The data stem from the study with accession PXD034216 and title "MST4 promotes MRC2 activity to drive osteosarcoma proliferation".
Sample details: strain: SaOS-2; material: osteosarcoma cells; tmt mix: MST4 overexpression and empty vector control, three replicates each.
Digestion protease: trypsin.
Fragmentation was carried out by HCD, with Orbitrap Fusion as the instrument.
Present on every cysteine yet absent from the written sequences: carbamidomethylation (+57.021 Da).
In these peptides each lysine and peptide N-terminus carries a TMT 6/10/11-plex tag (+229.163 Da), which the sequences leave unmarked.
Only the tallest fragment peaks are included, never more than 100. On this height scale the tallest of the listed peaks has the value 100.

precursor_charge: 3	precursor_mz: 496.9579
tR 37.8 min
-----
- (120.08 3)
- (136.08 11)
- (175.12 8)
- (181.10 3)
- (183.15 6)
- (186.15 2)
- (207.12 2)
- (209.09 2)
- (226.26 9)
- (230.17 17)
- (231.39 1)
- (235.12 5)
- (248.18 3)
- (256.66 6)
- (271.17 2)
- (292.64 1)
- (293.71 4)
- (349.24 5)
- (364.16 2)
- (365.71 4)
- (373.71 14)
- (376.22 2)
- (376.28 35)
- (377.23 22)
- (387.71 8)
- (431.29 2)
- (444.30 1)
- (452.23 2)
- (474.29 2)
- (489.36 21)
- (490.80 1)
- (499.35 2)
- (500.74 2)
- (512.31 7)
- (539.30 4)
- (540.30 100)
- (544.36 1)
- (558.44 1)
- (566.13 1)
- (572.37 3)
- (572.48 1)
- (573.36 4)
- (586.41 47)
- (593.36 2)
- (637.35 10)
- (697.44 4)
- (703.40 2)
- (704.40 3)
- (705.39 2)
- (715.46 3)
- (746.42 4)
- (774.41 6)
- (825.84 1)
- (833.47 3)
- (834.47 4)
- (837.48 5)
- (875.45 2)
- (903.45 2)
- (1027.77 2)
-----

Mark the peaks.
{"y1 +K": 376.28, "y2 +L": 489.36, "y3 +P": 586.41, "y3^2+": 293.71, "y4 +E": 715.46, "b1 +F": 377.23, "b2 +Y": 540.30, "b3 +P": 637.35, "b4 +H": 774.41, "b4^2+": 387.71, "b5 +E": 903.45, "b5^2+": 452.23, "y4-H2O": 697.44, "a1": 349.24, "a2": 512.31, "a4": 746.42, "a5": 875.45, "internal PH-CO": 207.12, "internal PH": 235.12, "imm F": 120.08, "imm Y": 136.08, "whole tag": 230.17}

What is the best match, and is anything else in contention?
FYPHEPLK (near certain)

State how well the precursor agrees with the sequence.
Calculated m/z 496.9587 implies an error of -1.6 ppm.

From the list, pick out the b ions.
b1, b2, b3, b4 and b5.

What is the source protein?
FERM domain-containing protein 3 (FRMD3, A2A2Y4), residues 111 to 118.